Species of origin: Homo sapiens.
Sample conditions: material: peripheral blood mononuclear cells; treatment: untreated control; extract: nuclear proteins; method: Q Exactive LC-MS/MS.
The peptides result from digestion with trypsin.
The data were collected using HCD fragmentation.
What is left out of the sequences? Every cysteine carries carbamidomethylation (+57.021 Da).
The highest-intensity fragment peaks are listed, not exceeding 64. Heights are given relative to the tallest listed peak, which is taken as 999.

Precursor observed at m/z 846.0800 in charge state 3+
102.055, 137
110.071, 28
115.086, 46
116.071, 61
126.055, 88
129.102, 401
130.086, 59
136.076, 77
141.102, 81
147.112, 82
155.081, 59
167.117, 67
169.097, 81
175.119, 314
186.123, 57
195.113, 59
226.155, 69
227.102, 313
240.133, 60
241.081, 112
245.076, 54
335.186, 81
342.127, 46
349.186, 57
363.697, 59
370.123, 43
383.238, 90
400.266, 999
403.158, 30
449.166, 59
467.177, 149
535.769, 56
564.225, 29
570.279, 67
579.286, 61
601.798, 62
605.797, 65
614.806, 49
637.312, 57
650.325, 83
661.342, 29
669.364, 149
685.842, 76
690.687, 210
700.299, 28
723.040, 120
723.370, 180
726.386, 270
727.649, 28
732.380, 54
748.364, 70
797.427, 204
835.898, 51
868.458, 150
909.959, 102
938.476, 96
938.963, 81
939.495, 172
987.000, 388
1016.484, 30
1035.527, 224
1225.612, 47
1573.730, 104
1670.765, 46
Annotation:
mz,ion
175.12,y1
400.27,y3
669.36,y6
335.19,y6 2+
726.39,y7
363.70,y7 2+
797.43,y8
868.46,y9
939.50,y10
1225.61,y13
909.96,y18 2+
938.48,y19 2+
987.00,y20 2+
1035.53,y21 2+
723.04,y22 3+
241.08,b2
370.12,b3
467.18,b4
564.23,b5
383.24,y3-NH3
449.17,b4-H2O
700.30,b7-H2O
342.13,a3
155.08,int(PG)
167.12,int(PP-CO)
195.11,int(PP)
226.16,int(PK)
227.10,int(EP)
349.19,int(PPPG)
102.06,E immonium
723.37,y22 3+ iso1
Call: [Gln->pyro-Glu]-QEEPPPGPQRPDQSAAAAGPGDPKR (firm)
Elemental formula: C107H166N34O38; Calculated mass: 2535.2102 Da; Precursor error: +3.1 ppm; Source protein: Telomerase RNA component interacting RNase (TRIR, Q9BQ61); Residues whose order the peaks leave open: Q1-E2, P8-D12, Q13-A15, P20-D22, P23-K24